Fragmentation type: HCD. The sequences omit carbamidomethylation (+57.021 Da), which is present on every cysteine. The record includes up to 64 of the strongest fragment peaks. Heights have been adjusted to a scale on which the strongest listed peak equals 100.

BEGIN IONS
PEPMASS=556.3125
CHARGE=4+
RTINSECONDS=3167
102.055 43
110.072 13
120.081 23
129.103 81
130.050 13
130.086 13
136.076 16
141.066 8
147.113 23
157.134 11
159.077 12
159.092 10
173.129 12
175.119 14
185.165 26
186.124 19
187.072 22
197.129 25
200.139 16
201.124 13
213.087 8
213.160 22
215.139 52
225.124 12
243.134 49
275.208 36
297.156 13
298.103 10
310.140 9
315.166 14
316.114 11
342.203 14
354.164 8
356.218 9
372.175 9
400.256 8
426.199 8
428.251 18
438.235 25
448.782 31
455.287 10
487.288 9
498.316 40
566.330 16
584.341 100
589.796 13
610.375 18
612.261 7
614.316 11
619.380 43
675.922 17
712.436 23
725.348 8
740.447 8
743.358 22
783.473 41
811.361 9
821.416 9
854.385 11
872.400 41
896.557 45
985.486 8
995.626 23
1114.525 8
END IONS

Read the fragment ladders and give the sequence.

Precursor m/z 556.3125 at 4+ works out to 2221.221 Da neutral mass.

Stepping through the y ions from the C-terminus, beginning from water plus a proton (19.018):
y1 147.113: +128.095 = K
y2 275.208: +128.095 = K
y4 487.288: +212.080 = possibly D + P (order not shown)
y5 584.341: +97.053 = P
y6 712.436: +128.095 = K
y7 783.473: +71.037 = A
y8 896.557: +113.084 = L/I
y9 995.626: +99.069 = V
Final y -> MH+: 1226.60 = residues left unassigned

The b-ion series, read from the N-terminus, with a start of 1.007 (one proton):
b2 186.124: +185.117 = possibly G + K (order not shown)
b3 315.166: +129.042 = E
b4 428.251: +113.085 = L/I
b? 614.316: +186.065 = possibly W, or A + D, or E + G (order not shown)
b? 743.358: +129.042 = E
b? 872.400: +129.042 = E
b? 985.486: +113.086 = L/I
b? 1114.525: +129.039 = E

b 1114.525 plus y 995.626 differs from the neutral mass plus two protons by 113.08 = L/I

These singly charged ions give only part of the sequence: <185.117>EL<186.065>EELELVLAKP<212.080>KK. Read L as L or I.

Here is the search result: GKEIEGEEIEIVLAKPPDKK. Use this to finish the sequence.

185.117 Da is GK, whose residues add up to 185.116.
186.065 Da is EG, whose residues add up to 186.064.
212.080 Da is PD, whose residues add up to 212.080.
Whole peptide: calculated 2221.221 Da, measured 2221.221.

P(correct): 99%
Explained peaks:
- 147.11: y1
- 275.21: y2
- 487.29: y4
- 584.34: y5
- 712.44: y6
- 783.47: y7
- 896.56: y8
- 448.78: y8^2+
- 995.63: y9
- 498.32: y9^2+
- 619.38: y11^2+
- 675.92: y12^2+
- 740.45: y13^2+
- 186.12: b2
- 315.17: b3
- 428.25: b4
- 614.32: b6
- 743.36: b7
- 872.40: b8
- 985.49: b9
- 1114.53: b10
- 129.10: y1-18
- 130.09: y1-17
- 566.33: y5-18
- 610.38: y11-18^2+
- 297.16: b3-18
- 725.35: b7-18
- 854.39: b8-18
- 400.26: a4
- 159.08: int. EG-28
- 185.17: int. IV-28
- 187.07: int. EG
- 200.14: int. AK
- 213.09: int. PD
- 213.16: int. IV
- 215.14: int. EI-28
- 225.12: int. EI-18
- 243.13: int. EI
- 298.10: int. EGE-18
- 310.14: int. PPD
- 316.11: int. EGE
- 342.20: int. EIV
- 354.16: int. EIE-18
- 356.22: int. IEI
- 372.18: int. EIE
- 438.24: int. KPPD
- 455.29: int. IEIV
- 102.06: immonium E